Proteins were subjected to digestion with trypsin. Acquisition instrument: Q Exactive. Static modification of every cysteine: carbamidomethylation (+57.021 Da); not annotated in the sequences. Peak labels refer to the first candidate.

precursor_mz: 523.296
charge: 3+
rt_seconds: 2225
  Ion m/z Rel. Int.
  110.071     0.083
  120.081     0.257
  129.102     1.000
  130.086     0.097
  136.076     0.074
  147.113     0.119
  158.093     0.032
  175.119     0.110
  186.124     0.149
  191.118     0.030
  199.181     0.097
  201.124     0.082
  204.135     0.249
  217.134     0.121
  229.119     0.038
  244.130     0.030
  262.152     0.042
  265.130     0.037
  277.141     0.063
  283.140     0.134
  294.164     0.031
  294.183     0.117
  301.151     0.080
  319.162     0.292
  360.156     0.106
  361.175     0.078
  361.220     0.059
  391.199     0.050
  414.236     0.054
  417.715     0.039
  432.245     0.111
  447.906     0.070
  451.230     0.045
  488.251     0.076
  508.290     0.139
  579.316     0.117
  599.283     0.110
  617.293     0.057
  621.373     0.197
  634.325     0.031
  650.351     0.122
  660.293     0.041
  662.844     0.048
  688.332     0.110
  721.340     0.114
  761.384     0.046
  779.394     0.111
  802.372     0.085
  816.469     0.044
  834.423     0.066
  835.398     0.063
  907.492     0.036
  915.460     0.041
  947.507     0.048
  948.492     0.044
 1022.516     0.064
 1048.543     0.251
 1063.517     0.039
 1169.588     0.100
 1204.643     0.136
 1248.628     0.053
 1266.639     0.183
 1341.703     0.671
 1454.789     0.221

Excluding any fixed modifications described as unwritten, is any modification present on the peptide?
No, nothing to report.

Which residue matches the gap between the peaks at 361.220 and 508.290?
Spacing 147.070 -> phenylalanine (F), residue mass 147.068.

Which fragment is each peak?
1341.703 y11+, 120.081 Imm-F, 1048.543 y9+, 1454.789 y12+, 621.373 y5+, 508.290 y4+, 1204.643 y10+, 688.332 int(PNTDLF), 175.119 y1+, 199.181 a2+, 110.071 Imm-H, 447.906 y11+++, 361.220 y3+, 662.844 y11-NH3++, 947.507 b8+, 262.152 y2+, 158.093 y1-NH3+

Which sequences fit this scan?
LLHRPNTDLFVSR
ID confidence: confident